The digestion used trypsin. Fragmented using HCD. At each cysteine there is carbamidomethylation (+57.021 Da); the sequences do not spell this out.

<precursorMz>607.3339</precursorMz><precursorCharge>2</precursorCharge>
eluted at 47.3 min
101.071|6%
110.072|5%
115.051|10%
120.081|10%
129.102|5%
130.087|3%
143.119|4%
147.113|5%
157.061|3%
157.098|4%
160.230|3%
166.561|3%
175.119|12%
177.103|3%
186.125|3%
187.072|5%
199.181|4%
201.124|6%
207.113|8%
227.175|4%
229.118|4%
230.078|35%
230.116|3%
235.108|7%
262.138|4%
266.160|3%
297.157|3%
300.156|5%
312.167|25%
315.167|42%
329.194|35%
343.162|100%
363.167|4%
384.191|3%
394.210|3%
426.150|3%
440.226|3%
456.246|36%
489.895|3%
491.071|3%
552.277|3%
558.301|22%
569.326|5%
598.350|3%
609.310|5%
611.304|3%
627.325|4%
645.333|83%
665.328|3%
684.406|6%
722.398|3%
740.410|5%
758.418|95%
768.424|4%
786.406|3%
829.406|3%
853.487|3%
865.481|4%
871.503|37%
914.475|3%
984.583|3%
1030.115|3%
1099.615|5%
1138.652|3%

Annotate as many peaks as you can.
  175.119 y1
  329.194 y3
  558.301 y5
  645.333 y6
  758.418 y7
  871.503 y8
  984.583 y9
  1099.615 y10
  115.051 b1
  230.078 b2
  343.162 b3
  456.246 b4
  569.326 b5
  312.167 y3-NH3
  440.226 y4-NH3
  627.325 y6-H2O
  740.410 y7-H2O
  853.487 y8-H2O
  315.167 a3
  199.181 internal-LL-CO
  201.124 internal-LS
  227.175 internal-LL
  229.118 internal-DL
  230.116 internal-TQ
  384.191 internal-TQPG
  101.071 imm(Q)

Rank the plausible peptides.
[Carbamyl]-ADLLLSTQPGR
Estimated probability: 0.99
Alternative assignments: none